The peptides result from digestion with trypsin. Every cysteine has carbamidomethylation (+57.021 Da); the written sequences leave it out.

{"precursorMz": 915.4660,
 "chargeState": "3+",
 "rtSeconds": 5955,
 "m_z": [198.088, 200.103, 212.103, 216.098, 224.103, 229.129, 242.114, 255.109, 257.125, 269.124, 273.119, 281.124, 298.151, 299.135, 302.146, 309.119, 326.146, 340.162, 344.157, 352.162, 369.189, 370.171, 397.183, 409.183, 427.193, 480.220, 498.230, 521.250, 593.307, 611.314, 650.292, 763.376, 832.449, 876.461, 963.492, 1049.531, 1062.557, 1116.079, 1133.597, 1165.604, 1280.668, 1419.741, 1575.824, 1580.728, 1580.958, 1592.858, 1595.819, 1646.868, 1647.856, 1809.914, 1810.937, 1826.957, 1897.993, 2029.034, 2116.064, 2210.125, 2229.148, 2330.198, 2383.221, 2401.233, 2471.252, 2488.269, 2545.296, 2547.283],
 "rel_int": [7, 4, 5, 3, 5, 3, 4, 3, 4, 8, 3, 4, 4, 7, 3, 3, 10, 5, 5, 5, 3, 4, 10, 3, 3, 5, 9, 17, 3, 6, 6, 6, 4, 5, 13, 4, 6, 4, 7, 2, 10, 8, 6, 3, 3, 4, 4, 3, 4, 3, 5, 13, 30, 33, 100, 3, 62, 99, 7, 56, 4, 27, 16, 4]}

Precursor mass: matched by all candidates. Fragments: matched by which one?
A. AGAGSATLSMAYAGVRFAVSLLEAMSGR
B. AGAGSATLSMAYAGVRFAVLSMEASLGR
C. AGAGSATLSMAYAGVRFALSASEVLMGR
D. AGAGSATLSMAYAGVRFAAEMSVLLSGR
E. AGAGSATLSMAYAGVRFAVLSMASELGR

A fits best. Matched b and y ion counts: 23 for A, 20 for B, 18 for C, 18 for D and 20 for E.

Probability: 99%
Identified fragments:
ion	m/z
internal-AGS-H2O	198.088
b3	200.103
internal-AGS	216.098
a4	229.129
b4	257.125
internal-GAGS	273.119
y3-NH3	302.146
b5-H2O	326.146
b5	344.157
b6-H2O	397.183
b7-H2O	498.230
y5	521.250
b8-H2O	611.314
y6	650.292
y7	763.376
y16²⁺	832.449
y8	876.461
y9	963.492
y20-H2O²⁺	1049.531
y10	1062.557
y11	1133.597
y22²⁺	1165.604
y12	1280.668
y13-NH3	1419.741
y15-NH3	1575.824
y15	1592.858
y16-NH3	1646.868
y17	1826.957
y18	1897.993
y19	2029.034
y20	2116.064
y21	2229.148
y22	2330.198
y23-H2O	2383.221
y23	2401.233
y24-NH3	2471.252
y24	2488.269
y25	2545.296